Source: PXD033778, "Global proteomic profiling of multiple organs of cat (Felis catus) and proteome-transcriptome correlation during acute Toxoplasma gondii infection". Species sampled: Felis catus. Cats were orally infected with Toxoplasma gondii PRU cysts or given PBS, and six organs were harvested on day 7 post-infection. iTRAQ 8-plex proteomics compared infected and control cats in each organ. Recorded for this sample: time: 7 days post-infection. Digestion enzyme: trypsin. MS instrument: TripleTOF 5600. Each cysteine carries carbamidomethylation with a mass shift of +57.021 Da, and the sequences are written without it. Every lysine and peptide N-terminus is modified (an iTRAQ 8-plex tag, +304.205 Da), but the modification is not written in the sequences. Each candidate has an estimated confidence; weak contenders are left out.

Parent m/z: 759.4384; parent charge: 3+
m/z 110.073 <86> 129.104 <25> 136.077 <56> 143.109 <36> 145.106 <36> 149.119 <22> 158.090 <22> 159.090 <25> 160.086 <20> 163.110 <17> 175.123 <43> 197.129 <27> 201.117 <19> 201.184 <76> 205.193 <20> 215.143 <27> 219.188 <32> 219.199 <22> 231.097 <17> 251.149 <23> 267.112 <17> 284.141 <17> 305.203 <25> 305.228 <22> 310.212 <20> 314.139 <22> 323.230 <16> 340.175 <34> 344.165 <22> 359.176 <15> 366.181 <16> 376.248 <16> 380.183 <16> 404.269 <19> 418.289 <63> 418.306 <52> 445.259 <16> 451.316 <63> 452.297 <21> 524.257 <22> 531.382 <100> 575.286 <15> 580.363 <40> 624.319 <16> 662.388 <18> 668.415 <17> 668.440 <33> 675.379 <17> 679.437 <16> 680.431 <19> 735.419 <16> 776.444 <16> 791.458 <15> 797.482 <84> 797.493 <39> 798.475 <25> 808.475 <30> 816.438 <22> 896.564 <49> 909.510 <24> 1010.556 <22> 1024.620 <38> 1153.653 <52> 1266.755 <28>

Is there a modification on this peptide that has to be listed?
No, none.

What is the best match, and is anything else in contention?
LLHEVQELTTEVEK
Certainty: 0.99

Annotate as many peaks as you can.
H immonium: 110.073
internal HEV: 366.181
b1: 418.289
y1: 451.316
b2: 531.382
y2: 580.363
b3: 668.440
b9-H2O++: 675.379
y3: 679.437
y4-NH3: 791.458
b4: 797.482
y4: 808.475
b5: 896.564
y5: 909.510
y6: 1010.556
b6: 1024.620
b7: 1153.653
b8: 1266.755

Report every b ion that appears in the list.
b1, b2, b3, b4, b5, b6, b7 and b8.

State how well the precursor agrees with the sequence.
Since the calculated m/z is 759.4368, the error works out to +2.1 ppm.

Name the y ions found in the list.
y1, y2, y3, y4, y5 and y6.